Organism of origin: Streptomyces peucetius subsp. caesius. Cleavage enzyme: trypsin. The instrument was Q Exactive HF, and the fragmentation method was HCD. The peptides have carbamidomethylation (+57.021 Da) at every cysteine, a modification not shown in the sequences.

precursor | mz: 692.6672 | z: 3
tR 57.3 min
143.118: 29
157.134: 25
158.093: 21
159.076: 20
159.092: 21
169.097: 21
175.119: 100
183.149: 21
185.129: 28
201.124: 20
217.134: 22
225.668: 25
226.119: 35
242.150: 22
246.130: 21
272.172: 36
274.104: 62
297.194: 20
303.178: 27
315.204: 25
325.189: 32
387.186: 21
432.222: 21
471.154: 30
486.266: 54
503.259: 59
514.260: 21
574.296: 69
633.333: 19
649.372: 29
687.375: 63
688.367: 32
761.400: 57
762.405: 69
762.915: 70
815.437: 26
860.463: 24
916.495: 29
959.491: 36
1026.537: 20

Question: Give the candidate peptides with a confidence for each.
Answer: TGDLVWDIGCGSGALAAEAGR (prob. 0.99)

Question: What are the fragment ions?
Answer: 158.09 (y_1-NH3), 159.08 (b_2), 159.09 (immonium W), 175.12 (y_1), 242.15 (internal GAL), 274.10 (b_3), 303.18 (y_3), 387.19 (b_4), 432.22 (y_4), 503.26 (y_5), 574.30 (y_6), 687.38 (y_7), 815.44 (y_9), 959.49 (y_11)
Another precursor seems to contribute: LAETGTVEATAAVVGAFPVDR, 3+, precursor 692.03. Ions: 185.13 (b_2), 486.27 (y_4), 633.33 (y_5), 761.40 (y_7), 860.46 (y_8)